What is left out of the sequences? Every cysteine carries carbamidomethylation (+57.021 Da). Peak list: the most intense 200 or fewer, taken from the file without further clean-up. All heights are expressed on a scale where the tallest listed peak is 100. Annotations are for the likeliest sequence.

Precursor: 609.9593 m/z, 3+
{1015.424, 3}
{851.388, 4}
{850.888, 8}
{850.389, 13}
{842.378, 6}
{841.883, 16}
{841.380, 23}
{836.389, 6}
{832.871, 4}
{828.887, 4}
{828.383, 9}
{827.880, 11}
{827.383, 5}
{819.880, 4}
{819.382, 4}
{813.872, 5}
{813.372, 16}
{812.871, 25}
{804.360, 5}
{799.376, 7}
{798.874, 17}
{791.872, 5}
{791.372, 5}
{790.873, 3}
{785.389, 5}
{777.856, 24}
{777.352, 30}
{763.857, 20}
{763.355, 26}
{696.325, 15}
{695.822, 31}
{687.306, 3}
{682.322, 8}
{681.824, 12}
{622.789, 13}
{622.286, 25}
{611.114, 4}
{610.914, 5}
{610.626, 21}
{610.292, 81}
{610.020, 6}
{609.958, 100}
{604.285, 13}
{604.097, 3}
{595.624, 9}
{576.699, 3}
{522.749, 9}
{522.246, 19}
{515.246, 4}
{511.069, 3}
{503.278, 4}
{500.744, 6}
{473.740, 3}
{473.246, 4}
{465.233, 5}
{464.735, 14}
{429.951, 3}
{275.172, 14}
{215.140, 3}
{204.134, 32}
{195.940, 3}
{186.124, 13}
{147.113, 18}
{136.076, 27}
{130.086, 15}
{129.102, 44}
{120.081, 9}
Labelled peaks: 609.958 (p+++), 610.292 (p+++ isotope), 129.102 (a1), 204.134 (y2), 695.822 (b12++), 777.352 (b13++), 136.076 (imm. Y), 763.355 (y14-NH3++), 812.871 (b14++), 622.286 (b11++), 777.856 (b13++ isotope), 841.380 (b15++), 610.626 (p+++ 2nd isotope), 763.857 (y14-NH3++ isotope), 522.246 (b9++), 147.113 (y1), 813.372 (b14++ isotope), 841.883 (b15++ isotope), 696.325 (b12++ isotope), 130.086 (y1-NH3), 464.735 (b8++), 275.172 (y3), 186.124 (y2-H2O), 604.285 (p-NH3+++), 622.789 (b11++ isotope), 827.880 (y15-NH3++), 120.081 (imm. F), 522.749 (b9++ isotope), 828.383 (y15-NH3++ isotope), 842.378 (b15++ 2nd isotope), 836.389 (y15++), 785.389 (y7), 804.360 (b14-NH3++), 813.872 (b14++ 2nd isotope), 827.383 (y15-H2O++), 465.233 (b8++ isotope), 832.871 (b15-NH3++), 828.887 (y15-NH3++ 2nd isotope), 687.306 (b12-NH3++)
Peptide candidates:
#1 (+43.01)-IEGARSRDDAEFYAGK	90%
Formula: C77H118N24O28
Precursor mass error: +0.7 ppm
Share of listed intensity explained: 83%
Bonds covered: 8 of 15
Taxon: Trichoplusia ni
Neutral mass: 1826.856 Da
Residues whose order the peaks leave open: E2-D8, A10-E11

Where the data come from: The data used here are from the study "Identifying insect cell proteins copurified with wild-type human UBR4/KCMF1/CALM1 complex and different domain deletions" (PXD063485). The sample comes from Trichoplusia ni. The sample: strain: High Five cells; material: purified recombinant human UBR4/KCMF1/CALM1 complex with copurified insect proteins; extract: HisTrap affinity and size-exclusion purification. Proteins were subjected to digestion with trypsin. Spectra were acquired by HCD fragmentation; the instrument was Orbitrap Exploris 480.